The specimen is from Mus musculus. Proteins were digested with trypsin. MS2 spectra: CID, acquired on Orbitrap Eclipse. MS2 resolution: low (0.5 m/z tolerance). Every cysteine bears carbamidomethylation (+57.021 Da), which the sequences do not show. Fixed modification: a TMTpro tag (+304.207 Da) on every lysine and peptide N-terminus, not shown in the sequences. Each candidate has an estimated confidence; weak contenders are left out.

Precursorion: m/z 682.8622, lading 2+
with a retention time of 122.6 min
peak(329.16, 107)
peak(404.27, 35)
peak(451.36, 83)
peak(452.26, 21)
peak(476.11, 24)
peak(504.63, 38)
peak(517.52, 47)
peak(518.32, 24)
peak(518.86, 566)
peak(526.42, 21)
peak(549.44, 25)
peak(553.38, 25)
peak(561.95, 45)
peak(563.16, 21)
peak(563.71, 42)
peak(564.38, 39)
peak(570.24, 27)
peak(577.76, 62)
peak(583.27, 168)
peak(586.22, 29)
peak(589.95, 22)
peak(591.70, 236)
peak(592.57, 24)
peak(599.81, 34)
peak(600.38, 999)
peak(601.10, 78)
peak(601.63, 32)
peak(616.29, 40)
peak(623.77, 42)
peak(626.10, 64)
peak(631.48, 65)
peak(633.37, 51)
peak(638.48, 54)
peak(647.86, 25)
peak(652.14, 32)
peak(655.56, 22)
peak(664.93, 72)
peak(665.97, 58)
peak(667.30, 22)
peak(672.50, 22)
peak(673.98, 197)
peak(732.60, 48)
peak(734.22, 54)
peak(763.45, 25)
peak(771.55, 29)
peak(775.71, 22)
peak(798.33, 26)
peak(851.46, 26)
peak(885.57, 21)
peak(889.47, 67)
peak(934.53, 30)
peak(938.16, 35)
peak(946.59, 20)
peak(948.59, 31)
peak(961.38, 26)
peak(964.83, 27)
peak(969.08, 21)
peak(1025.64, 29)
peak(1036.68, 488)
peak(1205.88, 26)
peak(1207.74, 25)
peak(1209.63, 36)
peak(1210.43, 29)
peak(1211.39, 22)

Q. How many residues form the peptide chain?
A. The peptide is 9 residues long.

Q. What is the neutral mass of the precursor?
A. Neutral mass: 1363.710 Da; formula: (m/z − 1.00728) × 2.

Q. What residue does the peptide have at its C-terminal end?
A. Phenylalanine [F].

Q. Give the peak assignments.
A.
ion	m/z
y2 +YF	329.16
y3 +F	476.11
y6 +SGN	734.22
y8 +LN	961.38
b1 +V	404.27
b2 +L	517.52
b3 +N	631.48
b6 +SGN	889.47
b7 +F	1036.68
precursor-H2O++	673.98

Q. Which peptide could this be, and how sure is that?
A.
1) VLNSGNFYF, probability 0.99

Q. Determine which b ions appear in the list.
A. b1, b2, b3, b6 and b7.

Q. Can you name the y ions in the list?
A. y2, y3, y6 and y8.